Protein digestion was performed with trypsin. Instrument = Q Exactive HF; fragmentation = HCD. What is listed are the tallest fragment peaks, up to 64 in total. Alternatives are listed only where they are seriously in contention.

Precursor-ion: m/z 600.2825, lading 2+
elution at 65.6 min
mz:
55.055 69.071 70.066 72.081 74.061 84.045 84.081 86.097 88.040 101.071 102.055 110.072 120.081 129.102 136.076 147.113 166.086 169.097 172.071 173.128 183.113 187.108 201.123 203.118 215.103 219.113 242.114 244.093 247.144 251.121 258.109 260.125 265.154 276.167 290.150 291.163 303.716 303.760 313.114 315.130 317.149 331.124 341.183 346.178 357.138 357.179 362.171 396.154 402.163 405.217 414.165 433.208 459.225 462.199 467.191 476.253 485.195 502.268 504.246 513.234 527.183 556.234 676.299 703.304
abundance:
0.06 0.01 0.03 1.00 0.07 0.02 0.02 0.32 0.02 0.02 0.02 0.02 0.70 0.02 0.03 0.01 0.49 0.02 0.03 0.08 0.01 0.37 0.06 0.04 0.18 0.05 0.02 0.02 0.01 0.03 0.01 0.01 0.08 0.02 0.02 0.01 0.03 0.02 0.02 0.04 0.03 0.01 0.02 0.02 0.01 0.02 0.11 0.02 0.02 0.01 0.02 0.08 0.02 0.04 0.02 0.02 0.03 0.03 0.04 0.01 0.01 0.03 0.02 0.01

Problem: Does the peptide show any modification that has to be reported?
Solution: No.

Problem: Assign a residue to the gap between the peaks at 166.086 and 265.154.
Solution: The interval measures 99.068 and matches valine (V), residue mass 99.068.

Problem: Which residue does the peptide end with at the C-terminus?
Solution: Phenylalanine, i.e. F.

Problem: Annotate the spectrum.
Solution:
72.081	V immonium
120.081	F immonium
166.086	y1
187.108	a2
215.103	b2
362.171	b3
433.208	b4
265.154	y2
173.128	int. TV-CO
74.061	T immonium
201.123	int. TV
219.113	int. FA
504.246	b5
315.130	int. AAGD
242.114	int. SAT-H2O
88.040	a1
476.253	a5
290.150	int. FAA
244.093	int. AGD
676.299	b7
183.113	int. TV-H2O
247.144	y2-H2O
260.125	int. SAT
331.124	int. AGDS

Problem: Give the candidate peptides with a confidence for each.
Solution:
* DVFAAGDSATVF 0.99

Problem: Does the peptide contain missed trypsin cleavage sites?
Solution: Count: 0.

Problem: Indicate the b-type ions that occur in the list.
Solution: b2, b3, b4, b5 and b7.